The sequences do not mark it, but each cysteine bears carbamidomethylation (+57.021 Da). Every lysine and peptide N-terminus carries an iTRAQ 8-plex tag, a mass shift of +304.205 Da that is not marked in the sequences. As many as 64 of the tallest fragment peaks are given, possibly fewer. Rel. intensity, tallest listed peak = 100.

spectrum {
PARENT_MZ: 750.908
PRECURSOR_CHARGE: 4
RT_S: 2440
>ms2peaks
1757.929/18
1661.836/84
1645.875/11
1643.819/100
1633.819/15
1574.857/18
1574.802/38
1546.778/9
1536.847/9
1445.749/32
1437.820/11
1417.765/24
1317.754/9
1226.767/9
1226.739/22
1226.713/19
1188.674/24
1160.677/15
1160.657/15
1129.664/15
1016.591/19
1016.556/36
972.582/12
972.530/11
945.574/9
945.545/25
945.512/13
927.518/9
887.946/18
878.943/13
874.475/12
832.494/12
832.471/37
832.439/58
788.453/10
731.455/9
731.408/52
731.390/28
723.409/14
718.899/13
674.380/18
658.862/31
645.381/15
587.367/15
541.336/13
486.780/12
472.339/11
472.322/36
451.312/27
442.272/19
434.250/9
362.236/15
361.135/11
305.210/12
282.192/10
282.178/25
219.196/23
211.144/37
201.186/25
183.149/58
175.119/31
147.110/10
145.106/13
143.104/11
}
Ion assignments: 175.119: y1, 183.149: internal PI-CO, 211.144: internal PI, 305.210: intact tag, 361.135: internal TGSD, 362.236: b1, 472.322: y4, 658.862: b9^2+, 674.380: y6, 731.408: y7, 832.439: y8, 874.475: b5-NH3, 927.518: y9-H2O, 945.545: y9, 1016.591: y10, 1129.664: y11, 1160.677: a8, 1188.674: b8, 1226.713: y12, 1417.765: a10, 1445.749: b10, 1574.802: b11, 1643.819: b12-H2O, 1661.836: b12, 1757.929: b13-NH3
Putative peptide: GFERPSPIQEESIPIALTGSDILAR - 0.99
Formula: C126[13C]7H218N35[15N]O42
Intensity explained: 57%
Cleavages seen: 15 of 24
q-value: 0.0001
Observed mass: 2999.603 Da
Residues whose order the peaks leave open: F2-I8, S20-D21, I22-A24

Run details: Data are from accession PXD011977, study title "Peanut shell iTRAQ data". organism=Arachis hypogaea. Sample details: run type: fraction series; material: shell; extract: high-pH reversed-phase peptide fraction; itraq channels: mixed treatment conditions. The peptides result from digestion with trypsin. Run on TripleTOF 5600.